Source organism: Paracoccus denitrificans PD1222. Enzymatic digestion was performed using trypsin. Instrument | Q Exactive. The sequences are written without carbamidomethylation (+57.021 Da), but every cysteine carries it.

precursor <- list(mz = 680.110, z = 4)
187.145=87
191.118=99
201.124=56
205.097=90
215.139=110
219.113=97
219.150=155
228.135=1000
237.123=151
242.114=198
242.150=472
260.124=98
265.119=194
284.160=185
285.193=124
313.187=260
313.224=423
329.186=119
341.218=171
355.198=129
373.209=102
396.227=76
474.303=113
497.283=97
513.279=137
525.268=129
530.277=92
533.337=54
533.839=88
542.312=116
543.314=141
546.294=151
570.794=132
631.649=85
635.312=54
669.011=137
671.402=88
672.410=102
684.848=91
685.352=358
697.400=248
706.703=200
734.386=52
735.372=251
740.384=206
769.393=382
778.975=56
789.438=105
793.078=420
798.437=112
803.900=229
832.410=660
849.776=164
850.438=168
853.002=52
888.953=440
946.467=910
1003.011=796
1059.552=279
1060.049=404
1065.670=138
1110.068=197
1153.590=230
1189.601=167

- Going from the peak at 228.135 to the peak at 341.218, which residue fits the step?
  The peaks are 113.083 apart, matching leucine or isoleucine (L/I) with residue mass 113.084.

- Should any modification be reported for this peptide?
  No, nothing to report.

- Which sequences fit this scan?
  {"VAGLASTLIDLGHTVEDRGDLSPAPGR": "99%"}

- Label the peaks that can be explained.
  187.145  int. TL-CO
201.124  int. TV
215.139  int. TL
228.135  b3+
242.114  int. AST-H2O
242.150  int. AGL
260.124  int. AST
313.187  int. AGLA
313.224  a4+
341.218  b4+
373.209  int. LAST
497.283  y5+
513.279  y10++
570.794  y11++
635.312  y12++
669.011  y19+++
684.848  y13++
697.400  y7+
706.703  y20+++
735.372  y14++
740.384  y21+++
769.393  y22+++
789.438  b16++
793.078  y23+++
803.900  y15++
832.410  y16++
849.776  y25+++
888.953  y17++
946.467  y18++
1003.011  y19++
1059.552  y20++
1060.049  y20++ 13C
1110.068  y21++
1153.590  y22++

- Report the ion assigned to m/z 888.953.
  At m/z 888.953 the ion is y17++, which denotes the last 17 residues (LGHTVEDRGDLSPAPGR), charge 2+.

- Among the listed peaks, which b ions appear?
  b3, b4 and b16.

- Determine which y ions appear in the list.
  y5, y7, y10, y11, y12, y13, y14, y15, y16, y17, y18, y19, y20, y21, y22, y23 and y25.